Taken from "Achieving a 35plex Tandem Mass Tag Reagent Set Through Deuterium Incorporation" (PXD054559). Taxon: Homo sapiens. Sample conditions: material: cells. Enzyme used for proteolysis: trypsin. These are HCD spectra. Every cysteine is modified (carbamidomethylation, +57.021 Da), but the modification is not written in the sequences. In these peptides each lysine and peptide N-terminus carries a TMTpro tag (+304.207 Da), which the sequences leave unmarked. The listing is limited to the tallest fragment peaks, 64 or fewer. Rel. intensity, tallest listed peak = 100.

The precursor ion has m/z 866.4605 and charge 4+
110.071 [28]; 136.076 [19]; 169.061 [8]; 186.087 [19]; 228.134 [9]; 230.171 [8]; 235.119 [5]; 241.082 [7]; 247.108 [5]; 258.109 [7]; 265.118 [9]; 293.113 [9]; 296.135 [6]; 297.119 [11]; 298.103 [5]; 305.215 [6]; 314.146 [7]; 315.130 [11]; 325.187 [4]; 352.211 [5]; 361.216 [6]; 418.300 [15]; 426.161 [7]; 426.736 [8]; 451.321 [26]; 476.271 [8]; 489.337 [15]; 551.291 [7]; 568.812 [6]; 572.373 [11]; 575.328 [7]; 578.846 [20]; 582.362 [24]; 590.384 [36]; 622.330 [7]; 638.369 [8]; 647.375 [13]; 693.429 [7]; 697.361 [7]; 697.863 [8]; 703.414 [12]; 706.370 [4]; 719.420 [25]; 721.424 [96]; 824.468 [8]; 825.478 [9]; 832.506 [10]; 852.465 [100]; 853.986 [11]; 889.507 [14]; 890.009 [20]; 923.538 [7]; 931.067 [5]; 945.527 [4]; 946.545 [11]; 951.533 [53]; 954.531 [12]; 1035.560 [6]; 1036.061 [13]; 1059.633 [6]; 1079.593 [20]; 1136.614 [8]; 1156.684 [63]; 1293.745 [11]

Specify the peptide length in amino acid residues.
Residues: 26.

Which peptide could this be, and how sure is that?
LATMMVQGQEYEAGGSVIHPLNLHMK, 0.99

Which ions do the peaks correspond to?
| m/z | ion |
|---|---|
| 852.465 | b5 |
| 721.424 | b4 |
| 1156.684 | y7 |
| 951.533 | b6 |
| 590.384 | b3 |
| 110.071 | immonium H |
| 451.321 | y1 |
| 719.420 | y3 |
| 582.362 | y2 |
| 578.846 | y7++ |
| 890.009 | y14++ iso1 |
| 1079.593 | b7 |
| 136.076 | immonium Y |
| 186.087 | int. QG |
| 418.300 | b1 |
| 489.337 | b2 |
| 889.507 | y14++ |
| 647.375 | y8++ |
| 1036.061 | y16++ iso1 |
| 703.414 | b4-H2O |
| 853.986 | y13++ |
| 297.119 | int. GQE-H2O |
| 946.545 | y5 |
| 1293.745 | y8 |
| 315.130 | int. GQE |
| 572.373 | b3-H2O |
| 832.506 | y4 |
| 825.478 | y12++ |
| 293.113 | int. EY |
| 265.118 | int. EY-CO |
| 228.134 | int. VQ |
| 824.468 | a5 |
| 1136.614 | b8 |
| 314.146 | int. QGQ |
| 923.538 | a6 |
| 693.429 | a4 |
| 575.328 | int. PLNLH |
| 258.109 | int. QE |
| 305.215 | whole tag |
| 1059.633 | y6 |
| 1035.560 | y16++ |
| 235.119 | int. HP |
| 325.187 | int. PLN |
| 706.370 | int. PLNLHM |

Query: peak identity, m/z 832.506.
The ion y4 accounts for m/z 832.506: the last 4 residues (LHMK), charge 1+.

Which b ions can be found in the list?
b1, b2, b3, b4, b5, b6, b7 and b8.

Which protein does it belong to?
Prenylcysteine oxidase 1 (PCYOX1, Q9UHG3), residues 75 to 100.

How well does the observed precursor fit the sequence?
Computed m/z 866.4602, giving +0.3 ppm error.